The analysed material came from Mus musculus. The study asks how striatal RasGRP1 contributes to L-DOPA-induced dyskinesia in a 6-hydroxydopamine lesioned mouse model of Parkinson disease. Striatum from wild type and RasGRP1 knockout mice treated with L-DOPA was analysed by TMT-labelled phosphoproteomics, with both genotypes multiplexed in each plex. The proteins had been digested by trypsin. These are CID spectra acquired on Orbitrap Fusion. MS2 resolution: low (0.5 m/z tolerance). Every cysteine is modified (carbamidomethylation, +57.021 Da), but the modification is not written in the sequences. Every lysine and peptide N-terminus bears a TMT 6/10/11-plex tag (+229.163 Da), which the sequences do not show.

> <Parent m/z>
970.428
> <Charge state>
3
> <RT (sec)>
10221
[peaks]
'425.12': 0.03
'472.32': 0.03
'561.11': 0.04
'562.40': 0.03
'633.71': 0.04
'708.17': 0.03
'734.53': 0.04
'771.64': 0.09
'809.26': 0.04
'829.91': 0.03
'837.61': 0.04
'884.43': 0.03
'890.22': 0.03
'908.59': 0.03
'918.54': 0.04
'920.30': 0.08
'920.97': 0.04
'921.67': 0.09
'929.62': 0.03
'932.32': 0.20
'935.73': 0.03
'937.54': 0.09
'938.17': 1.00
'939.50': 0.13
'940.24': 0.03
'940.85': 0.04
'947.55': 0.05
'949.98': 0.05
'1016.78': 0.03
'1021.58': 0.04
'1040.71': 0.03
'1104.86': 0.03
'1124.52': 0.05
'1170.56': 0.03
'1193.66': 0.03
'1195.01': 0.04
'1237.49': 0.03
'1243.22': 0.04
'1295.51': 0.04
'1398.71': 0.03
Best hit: LEPSDLS[Phospho]EDSEYDSIWTAHSYR [moderate] / LEPSDLSEDS[Phospho]EYDSIWTAHSYR [very weak]
The peaks do not settle the modification site.
From protein: Rho guanine nucleotide exchange factor 7 (Arhgef7, Q9ES28)
Taxon: Mus musculus
Observed mass: 2908.262 Da
Assigned peaks under the best match: 425.12 -> y3, 472.32 -> b2, 562.40 -> y4, 734.53 -> y6, 771.64 -> b5, 884.43 -> b6, 890.22 -> b14-98(2+), 920.30 -> y7, 938.17 -> parent-98(3+), 1170.56 -> y20-98(2+), 1237.49 -> b20-98(2+), 1243.22 -> b19(2+), 1295.51 -> b9, 1398.71 -> y11